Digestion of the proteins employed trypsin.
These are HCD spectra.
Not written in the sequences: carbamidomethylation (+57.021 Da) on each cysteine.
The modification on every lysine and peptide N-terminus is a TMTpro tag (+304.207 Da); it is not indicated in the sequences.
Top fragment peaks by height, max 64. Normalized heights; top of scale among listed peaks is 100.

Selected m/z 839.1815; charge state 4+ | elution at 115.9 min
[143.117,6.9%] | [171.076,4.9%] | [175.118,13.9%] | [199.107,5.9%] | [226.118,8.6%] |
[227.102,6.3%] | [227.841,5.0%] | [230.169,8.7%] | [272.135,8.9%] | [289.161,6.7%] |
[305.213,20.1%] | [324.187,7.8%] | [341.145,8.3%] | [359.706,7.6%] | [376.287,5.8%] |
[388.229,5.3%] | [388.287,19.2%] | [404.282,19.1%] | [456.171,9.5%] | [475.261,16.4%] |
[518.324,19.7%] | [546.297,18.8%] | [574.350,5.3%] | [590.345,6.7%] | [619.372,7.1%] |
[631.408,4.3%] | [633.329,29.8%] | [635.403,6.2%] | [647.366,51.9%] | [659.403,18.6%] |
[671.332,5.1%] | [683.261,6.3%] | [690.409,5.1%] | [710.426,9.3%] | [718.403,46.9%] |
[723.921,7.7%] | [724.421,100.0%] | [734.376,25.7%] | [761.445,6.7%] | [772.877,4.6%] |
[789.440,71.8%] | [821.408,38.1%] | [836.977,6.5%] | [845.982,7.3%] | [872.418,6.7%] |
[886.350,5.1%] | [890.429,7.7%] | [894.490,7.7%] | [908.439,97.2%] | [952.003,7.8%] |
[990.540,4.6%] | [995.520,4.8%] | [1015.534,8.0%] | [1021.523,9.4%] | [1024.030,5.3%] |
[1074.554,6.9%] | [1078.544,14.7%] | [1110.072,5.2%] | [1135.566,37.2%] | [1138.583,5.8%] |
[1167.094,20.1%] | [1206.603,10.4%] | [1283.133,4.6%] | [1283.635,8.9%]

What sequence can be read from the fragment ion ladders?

Precursor record: m/z 839.1815 | charge 4+ | neutral mass 3352.697 Da.

y ions: C-terminus first, starting mass water plus a proton (19.018):
y1 175.118: +156.100 = R
y2 289.161: +114.043 = N
y3 388.229: +99.068 = V
y4 475.261: +87.032 = S
y5 546.297: +71.036 = A
y6 633.329: +87.032 = S
y7 734.376: +101.047 = T
y8 821.408: +87.032 = S
y9 908.439: +87.031 = S
y10 1021.523: +113.084 = L/I
y11 1078.544: +57.021 = G
y12 1135.566: +57.022 = G
y13 1206.603: +71.037 = A
Interval from the last y ion to the full peptide (MH+): 2147.10 = a gap (residues unknown)

b ladder as read from the N-terminus, with a proton (1.007) as the base:
b1 404.282: +403.275 = V with the terminal +304.21
b2 518.324: +114.042 = N
b3 647.366: +129.042 = E
b4 718.403: +71.037 = A
b5 789.440: +71.037 = A
b7 1015.534: +226.094 = a gap (could be E + P, in either order)

Between the cleavages of b 1015.534 and y 1206.603, by the precursor mass: 1132.57 = a gap (residues unknown)

Sequence with mass gaps: VNEAA(226.094 Da)(1132.57 Da)AGGLSSTSASVNR. Any L could be I.

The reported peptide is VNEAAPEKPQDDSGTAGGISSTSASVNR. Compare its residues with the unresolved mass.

226.094: PE, 226.095 by calculation
1132.57: K(+304.21)PQDDSGT, 1132.569 by calculation
Whole peptide: calculated 3352.699 Da, measured 3352.697.

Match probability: 0.99
Fragment assignments: 175.118 y1; 199.107 int(PE-CO); 226.118 int(PQ); 227.102 int(PE); 272.135 y2-NH3; 289.161 y2; 305.213 tag ion; 341.145 int(PQD); 376.287 a1; 388.229 y3; 404.282 b1; 456.171 int(PQDD); 475.261 y4; 518.324 b2; 546.297 y5; 619.372 a3; 633.329 y6; 647.366 b3; 659.403 int(PEK); 690.409 a4; 718.403 b4; 724.421 b8++; 734.376 y7; 761.445 a5; 789.440 b5; 821.408 y8; 836.977 b10++; 890.429 y9-H2O; 894.490 b11++; 908.439 y9; 952.003 b12++; 995.520 b13++; 1015.534 b7; 1021.523 y10; 1024.030 b14++; 1074.554 b15++; 1078.544 y11; 1110.072 b16++; 1135.566 y12; 1138.583 b17++; 1167.094 b18++; 1206.603 y13; 1283.133 y23++; 1283.635 y23++ M+1